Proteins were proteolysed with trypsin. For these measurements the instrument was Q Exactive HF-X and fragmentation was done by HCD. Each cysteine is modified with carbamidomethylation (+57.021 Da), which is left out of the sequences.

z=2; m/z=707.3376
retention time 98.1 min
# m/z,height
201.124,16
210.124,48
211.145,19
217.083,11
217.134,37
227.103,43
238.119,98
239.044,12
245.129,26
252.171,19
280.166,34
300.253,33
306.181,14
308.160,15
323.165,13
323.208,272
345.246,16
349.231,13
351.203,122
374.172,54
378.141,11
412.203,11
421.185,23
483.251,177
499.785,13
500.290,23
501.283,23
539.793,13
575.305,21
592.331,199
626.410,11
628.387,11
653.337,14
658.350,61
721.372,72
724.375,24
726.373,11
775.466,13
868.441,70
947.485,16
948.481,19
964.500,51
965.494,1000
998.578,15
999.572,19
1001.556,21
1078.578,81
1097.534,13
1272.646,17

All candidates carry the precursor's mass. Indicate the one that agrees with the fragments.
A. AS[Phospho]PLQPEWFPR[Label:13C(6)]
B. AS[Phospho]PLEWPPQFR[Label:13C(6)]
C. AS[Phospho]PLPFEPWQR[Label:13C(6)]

C

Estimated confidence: 99%
Explained peaks: [(965.494, "y7"), (592.331, "y4"), (483.251, "y7^2"), (351.203, "b4-H3PO4"), (238.119, "b3-H3PO4"), (1078.578, "y8"), (721.372, "y5"), (868.441, "y6"), (658.350, "prec-H3PO4^2"), (374.172, "int PFE"), (227.103, "int EP"), (217.134, "int PF-CO"), (245.129, "int PF"), (575.305, "y4-NH3"), (211.145, "int PL"), (948.481, "y7-H2O+i"), (947.485, "y7-H2O"), (539.793, "y8^2"), (239.044, "b2"), (378.141, "int S[Phospho]PL")]